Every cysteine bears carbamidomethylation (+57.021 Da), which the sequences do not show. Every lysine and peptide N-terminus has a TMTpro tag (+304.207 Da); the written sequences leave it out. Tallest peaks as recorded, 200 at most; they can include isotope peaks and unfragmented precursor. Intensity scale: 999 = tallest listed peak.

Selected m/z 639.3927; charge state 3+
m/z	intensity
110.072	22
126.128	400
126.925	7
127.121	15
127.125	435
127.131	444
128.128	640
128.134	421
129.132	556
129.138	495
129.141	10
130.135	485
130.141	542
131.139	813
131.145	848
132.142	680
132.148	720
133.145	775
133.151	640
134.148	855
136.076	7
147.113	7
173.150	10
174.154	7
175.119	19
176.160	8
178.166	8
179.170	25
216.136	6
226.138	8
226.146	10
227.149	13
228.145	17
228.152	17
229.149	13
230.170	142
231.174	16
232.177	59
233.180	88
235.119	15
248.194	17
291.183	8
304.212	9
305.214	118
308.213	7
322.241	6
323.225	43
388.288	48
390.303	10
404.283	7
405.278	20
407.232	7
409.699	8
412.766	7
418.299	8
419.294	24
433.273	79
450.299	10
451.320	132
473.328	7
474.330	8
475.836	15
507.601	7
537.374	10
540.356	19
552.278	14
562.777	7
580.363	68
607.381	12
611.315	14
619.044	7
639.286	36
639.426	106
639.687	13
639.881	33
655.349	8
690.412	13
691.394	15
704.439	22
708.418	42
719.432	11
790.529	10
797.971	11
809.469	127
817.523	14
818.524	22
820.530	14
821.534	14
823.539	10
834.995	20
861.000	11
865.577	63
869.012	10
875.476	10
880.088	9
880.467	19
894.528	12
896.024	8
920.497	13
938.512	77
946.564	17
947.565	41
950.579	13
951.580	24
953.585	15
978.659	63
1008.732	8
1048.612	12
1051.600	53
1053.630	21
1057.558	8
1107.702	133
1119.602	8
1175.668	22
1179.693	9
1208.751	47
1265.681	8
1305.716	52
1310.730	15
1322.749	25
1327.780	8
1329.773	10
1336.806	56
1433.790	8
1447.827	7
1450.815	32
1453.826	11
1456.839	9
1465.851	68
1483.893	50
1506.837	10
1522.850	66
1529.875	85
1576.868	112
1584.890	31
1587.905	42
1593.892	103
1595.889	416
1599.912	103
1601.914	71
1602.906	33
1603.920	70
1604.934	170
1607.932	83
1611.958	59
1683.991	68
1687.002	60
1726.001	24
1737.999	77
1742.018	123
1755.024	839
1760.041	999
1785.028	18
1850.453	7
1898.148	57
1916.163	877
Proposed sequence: QKLETQEK
Assignment confidence: 99%
Mods: only the fixed ones
Theoretical neutral mass: 1915.1560 Da
Precursor mass error: +0.1 ppm
Explained intensity: 69%
Bonds covered: 7 of 7
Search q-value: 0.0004
Protein match: Charged multivesicular body protein 2a (CHMP2A, A0A9F2QZV9)
Neutral mass: 1915.156 Da
Residues the ladder does not order: none
Assignments:
  126.128 tag reporter
  127.121 tag reporter
  127.125 tag reporter
  127.131 tag reporter
  128.128 tag reporter
  128.134 tag reporter
  129.132 tag reporter
  129.138 tag reporter
  129.141 tag reporter
  130.135 tag reporter
  130.141 tag reporter
  131.139 tag reporter
  131.145 tag reporter
  132.142 tag reporter
  132.148 tag reporter
  133.145 tag reporter
  133.151 tag reporter
  134.148 tag reporter
  305.214 cleaved tag
  405.278 a1
  433.273 b1
  451.320 y1
  580.363 y2
  690.412 y3-18
  691.394 y3-17
  708.418 y3
  809.469 y4
  865.577 b2
  920.497 y5-18
  938.512 y5
  978.659 b3
  1051.600 y6
  1107.702 b4
  1208.751 b5
  1336.806 b6
  1465.851 b7
  1483.893 y7
  1916.163 precursor

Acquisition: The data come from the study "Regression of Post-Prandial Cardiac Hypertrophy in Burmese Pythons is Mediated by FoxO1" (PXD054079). Species sampled: Python bivittatus. The study asks how post-prandial cardiac hypertrophy in Burmese pythons regresses during fasting after a meal. Python ventricular tissue from several feeding timepoints (2 pythons per timepoint, 2 preparations per ventricle) was profiled by TMT-based proteomics alongside transcriptomics, and FoxO1 function was tested in cultured cardiomyocytes treated with post-fed python plasma. The protease here was trypsin. The spectra were recorded on Q Exactive HF-X. These are deconvoluted peaks, so an ion of higher charge, the precursor included, can appear at its 1+ m/z.